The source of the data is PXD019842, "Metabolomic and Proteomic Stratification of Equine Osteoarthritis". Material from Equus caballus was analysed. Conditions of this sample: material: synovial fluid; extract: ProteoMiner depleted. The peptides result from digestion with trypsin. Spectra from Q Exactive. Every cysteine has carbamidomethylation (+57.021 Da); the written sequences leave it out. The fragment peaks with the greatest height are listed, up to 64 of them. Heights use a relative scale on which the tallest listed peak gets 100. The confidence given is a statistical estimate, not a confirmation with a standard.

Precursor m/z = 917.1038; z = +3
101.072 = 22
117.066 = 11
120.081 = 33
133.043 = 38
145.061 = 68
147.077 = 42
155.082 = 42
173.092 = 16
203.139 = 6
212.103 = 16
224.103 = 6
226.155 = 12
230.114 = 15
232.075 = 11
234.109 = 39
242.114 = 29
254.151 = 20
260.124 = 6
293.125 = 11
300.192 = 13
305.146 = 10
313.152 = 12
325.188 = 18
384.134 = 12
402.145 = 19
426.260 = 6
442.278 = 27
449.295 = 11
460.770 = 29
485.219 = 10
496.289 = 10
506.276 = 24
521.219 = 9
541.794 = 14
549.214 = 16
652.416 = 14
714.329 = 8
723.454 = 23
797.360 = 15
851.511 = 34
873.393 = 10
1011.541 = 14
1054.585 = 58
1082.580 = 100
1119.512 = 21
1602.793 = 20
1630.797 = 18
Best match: VSVRPLAQCAPGSCFPGVACTQTASGA - 90%
PTMs: only the fixed ones
Calculated mass: 2748.2782 Da
Share of listed intensity explained: 86%
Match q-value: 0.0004
Protein match: Cartilage oligomeric matrix protein (COMP, F6U3D3)
Location: 87-113
Precursor neutral mass: 2748.290 Da
Peptide ends: one end was not made by the enzyme
Order not shown by the fragments: V1-R4, P5-L6, P11-F15, P16-T23, G26-A27
Explained peaks:
101.072 = 22 = immonium Q
117.066 = 11 = int GS-CO
120.081 = 33 = immonium F
133.043 = 38 = immonium C(cam)
145.061 = 68 = int GS
147.077 = 42 = y2
155.082 = 42 = int PG
173.092 = 16 = int TA
203.139 = 6 = unassigned
212.103 = 16 = int TQ-H2O
224.103 = 6 = int PGS-H2O
226.155 = 12 = unassigned
230.114 = 15 = int TQ
232.075 = 11 = int CA
234.109 = 39 = y3
242.114 = 29 = int PGS
254.151 = 20 = int PGV
260.124 = 6 = int TAS
293.125 = 11 = unassigned
300.192 = 13 = unassigned
305.146 = 10 = y4
313.152 = 12 = int APGS
325.188 = 18 = int PGVA
384.134 = 12 = unassigned
402.145 = 19 = int PGSC
426.260 = 6 = b8++
442.278 = 27 = b4
449.295 = 11 = unassigned
460.770 = 29 = unassigned
485.219 = 10 = int PGVAC
496.289 = 10 = unassigned
506.276 = 24 = b9++
521.219 = 9 = unassigned
541.794 = 14 = b10++
549.214 = 16 = int PGSCF
652.416 = 14 = b6
714.329 = 8 = unassigned
723.454 = 23 = b7
797.360 = 15 = unassigned
851.511 = 34 = b8
873.393 = 10 = unassigned
1011.541 = 14 = b9
1054.585 = 58 = a10
1082.580 = 100 = b10
1119.512 = 21 = y12
1602.793 = 20 = a15
1630.797 = 18 = b15